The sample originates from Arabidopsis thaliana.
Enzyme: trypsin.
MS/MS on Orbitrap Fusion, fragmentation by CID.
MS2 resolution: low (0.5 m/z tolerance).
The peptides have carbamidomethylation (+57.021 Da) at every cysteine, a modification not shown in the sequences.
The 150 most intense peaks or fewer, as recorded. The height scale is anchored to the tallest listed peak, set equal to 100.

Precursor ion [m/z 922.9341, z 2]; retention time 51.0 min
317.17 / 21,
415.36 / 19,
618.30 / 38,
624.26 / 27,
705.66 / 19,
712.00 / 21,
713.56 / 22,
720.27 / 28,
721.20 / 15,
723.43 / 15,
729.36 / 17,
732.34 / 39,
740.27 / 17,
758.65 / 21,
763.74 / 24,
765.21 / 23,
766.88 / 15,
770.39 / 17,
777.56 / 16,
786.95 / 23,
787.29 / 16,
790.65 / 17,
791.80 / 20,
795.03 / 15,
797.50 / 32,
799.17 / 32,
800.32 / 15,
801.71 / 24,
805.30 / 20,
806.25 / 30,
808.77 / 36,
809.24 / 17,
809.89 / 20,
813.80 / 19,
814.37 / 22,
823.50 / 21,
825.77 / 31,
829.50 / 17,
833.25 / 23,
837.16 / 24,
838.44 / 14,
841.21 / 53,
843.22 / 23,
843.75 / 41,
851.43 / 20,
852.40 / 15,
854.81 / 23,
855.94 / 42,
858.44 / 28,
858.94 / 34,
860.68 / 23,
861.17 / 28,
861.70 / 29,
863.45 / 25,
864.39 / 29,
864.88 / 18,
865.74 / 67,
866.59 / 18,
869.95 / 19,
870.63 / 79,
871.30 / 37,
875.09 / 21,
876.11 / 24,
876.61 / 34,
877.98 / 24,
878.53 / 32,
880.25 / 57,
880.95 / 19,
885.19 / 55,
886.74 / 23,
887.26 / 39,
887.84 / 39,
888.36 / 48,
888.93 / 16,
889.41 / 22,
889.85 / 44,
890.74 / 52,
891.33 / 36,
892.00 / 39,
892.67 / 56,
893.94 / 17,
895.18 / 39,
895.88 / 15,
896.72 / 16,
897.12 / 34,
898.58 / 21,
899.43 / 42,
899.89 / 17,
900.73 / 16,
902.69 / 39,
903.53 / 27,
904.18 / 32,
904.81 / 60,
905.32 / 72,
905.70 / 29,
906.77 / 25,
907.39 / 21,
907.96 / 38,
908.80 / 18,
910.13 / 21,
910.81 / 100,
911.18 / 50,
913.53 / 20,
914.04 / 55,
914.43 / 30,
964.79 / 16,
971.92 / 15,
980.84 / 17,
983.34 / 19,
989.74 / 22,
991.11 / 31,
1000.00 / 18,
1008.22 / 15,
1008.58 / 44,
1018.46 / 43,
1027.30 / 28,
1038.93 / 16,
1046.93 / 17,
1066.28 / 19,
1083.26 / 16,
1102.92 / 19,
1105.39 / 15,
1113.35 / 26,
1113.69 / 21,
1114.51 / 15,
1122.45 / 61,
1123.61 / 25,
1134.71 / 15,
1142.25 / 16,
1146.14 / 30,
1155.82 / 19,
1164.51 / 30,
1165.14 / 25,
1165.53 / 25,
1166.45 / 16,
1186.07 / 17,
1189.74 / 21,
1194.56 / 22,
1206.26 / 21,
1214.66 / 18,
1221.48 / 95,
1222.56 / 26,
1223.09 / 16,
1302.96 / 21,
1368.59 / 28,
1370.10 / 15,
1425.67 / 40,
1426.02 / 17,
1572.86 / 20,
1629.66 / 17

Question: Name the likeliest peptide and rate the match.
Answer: SKGFGFVNFENADDAAR
Confidence: secure, 99%

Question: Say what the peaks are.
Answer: [(317.17, "y3 +AAR"), (618.30, "y6 +ADD"), (732.34, "y7 +N"), (1008.58, "y9 +FE"), (1122.45, "y10 +N"), (1221.48, "y11 +V"), (1368.59, "y12 +F"), (1425.67, "y13 +G"), (713.56, "y13(2+)"), (1572.86, "y14 +F"), (1629.66, "y15 +G"), (624.26, "b6"), (723.43, "b7 +V"), (914.04, "precursor-H2O(2+)"), (1123.61, "y10 13C"), (1222.56, "y11 13C")]

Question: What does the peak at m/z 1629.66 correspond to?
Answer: You are looking at y15 at m/z 1629.66, which corresponds to the last 15 residues (GFGFVNFENADDAAR), charge 1+.